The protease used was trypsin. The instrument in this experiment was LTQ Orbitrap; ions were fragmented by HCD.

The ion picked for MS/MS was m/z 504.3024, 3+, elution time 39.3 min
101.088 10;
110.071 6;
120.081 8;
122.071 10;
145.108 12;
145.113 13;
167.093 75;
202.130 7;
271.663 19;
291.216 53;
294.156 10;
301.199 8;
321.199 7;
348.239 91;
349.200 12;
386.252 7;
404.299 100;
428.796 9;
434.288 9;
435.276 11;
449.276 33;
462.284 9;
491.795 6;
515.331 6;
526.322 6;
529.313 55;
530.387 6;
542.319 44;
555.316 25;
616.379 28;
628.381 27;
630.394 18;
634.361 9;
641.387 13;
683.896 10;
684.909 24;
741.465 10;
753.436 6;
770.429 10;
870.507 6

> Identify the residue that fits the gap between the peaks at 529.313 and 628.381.
Taking the difference yields 99.068, in agreement with valine (V), residue mass 99.068.

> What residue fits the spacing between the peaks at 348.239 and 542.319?
That is a gap of 194.080, so it matches histidine (H) with carbamidomethylation (residue mass 194.080).

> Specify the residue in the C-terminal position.
K (lysine).

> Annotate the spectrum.
110.071 [imm. H] | 271.663 [y3++] | 291.216 [y1] | 294.156 [internal-VH[+57.0215]] | 321.199 [y4++] | 348.239 [y2] | 491.795 [y7++] | 529.313 [b4] | 542.319 [y3] | 628.381 [b5] | 634.361 [y10++] | 641.387 [y4] | 741.465 [b6] | 770.429 [y5] | 870.507 [b7]

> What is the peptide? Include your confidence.
[+144.1021]-VLGDVIEVH[+57.0215]GK[+144.1021] (0.90)

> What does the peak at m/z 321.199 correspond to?
The peak at m/z 321.199 is y4++: the last 4 residues (VHGK), charge 2+.

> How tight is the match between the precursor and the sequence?
With a calculated m/z of 504.2992, the error comes to +6.3 ppm.

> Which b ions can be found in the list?
b4, b5, b6 and b7.